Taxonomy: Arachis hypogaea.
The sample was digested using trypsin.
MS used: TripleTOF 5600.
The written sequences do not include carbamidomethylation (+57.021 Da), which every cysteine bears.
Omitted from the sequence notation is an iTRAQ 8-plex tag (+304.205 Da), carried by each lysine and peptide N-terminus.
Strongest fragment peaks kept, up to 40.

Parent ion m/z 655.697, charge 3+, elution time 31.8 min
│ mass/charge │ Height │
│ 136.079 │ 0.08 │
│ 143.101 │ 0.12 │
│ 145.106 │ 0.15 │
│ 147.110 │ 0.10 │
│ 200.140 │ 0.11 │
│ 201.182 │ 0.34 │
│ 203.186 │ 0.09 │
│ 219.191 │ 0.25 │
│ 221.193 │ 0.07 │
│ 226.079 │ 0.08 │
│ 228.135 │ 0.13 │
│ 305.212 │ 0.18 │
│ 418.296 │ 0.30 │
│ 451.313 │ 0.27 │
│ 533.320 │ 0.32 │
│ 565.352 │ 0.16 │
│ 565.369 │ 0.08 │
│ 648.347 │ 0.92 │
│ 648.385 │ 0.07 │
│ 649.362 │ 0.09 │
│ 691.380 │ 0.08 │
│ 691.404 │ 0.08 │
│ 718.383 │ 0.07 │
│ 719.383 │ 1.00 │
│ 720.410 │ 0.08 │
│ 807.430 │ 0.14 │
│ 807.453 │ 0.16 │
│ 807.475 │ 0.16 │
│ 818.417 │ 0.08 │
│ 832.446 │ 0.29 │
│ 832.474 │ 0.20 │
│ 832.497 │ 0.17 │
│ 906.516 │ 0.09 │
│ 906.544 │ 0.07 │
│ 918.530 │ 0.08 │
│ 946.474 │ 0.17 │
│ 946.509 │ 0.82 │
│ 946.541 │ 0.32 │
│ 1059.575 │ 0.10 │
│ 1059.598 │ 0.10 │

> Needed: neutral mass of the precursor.
The m/z less the proton mass (1.00728), all multiplied by 3, is 1964.069 Da.

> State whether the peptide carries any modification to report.
None to report.

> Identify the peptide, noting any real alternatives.
- LDDAINIVNQNK	secure

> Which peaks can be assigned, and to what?
451.313 y1; 565.369 y2; 807.453 y4; 906.544 y5; 418.296 b1; 533.320 b2; 648.347 b3; 719.383 b4; 832.474 b5; 946.509 b6; 1059.598 b7; 200.140 int. IN-CO; 228.135 int. IN; 305.212 intact tag

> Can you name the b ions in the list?
b1, b2, b3, b4, b5, b6 and b7.

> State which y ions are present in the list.
y1, y2, y4 and y5.

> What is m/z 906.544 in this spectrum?
m/z 906.544 corresponds to y5, i.e. the last 5 residues (VNQNK), charge 1+.

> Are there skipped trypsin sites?
The peptide contains none.